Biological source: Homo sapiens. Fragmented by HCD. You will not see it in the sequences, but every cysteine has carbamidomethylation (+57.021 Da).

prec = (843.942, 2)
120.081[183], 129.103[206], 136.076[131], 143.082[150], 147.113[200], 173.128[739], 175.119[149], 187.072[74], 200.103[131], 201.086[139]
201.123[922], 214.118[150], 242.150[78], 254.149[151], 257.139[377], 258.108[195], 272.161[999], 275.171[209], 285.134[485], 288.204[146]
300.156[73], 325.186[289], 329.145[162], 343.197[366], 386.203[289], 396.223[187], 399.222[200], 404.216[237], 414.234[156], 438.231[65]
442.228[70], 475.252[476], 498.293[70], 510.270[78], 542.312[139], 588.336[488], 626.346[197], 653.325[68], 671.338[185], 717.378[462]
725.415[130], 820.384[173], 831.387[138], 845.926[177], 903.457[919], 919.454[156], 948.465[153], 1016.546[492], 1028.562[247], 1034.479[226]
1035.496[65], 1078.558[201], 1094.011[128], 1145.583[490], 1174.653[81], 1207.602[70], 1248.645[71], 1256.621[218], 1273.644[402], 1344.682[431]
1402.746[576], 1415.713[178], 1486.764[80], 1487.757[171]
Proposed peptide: SLAAAQELWELAEQK
Probability correct: 99%
Modifications: none; Molecular formula: C75H119N19O25; Calculated monoisotopic mass: 1685.8625 Da; Explained intensity: 68%; Organism: Homo sapiens; Order not shown by the fragments: S1-L2
Matched peaks:
272.161  b3
201.123  b2
903.457  y7
173.128  a2
1016.546  y8
1145.583  y9
588.336  y5
475.252  y4
717.378  y6
1344.682  y11
1273.644  y10
343.197  b4
325.186  b4-H2O
386.203  y3-H2O
404.216  y3
1256.621  y10-NH3
275.171  y2
129.103  y1-H2O
147.113  y1
258.108  internal QE
396.223  b5-H2O
671.338  b7
1415.713  y12
329.145  internal AQE
414.234  b5
254.149  b3-H2O
143.082  internal AA
214.118  internal AAA
201.086  internal AE
200.103  internal AQ
1486.764  y13
442.228  internal AQEL
653.325  b7-H2O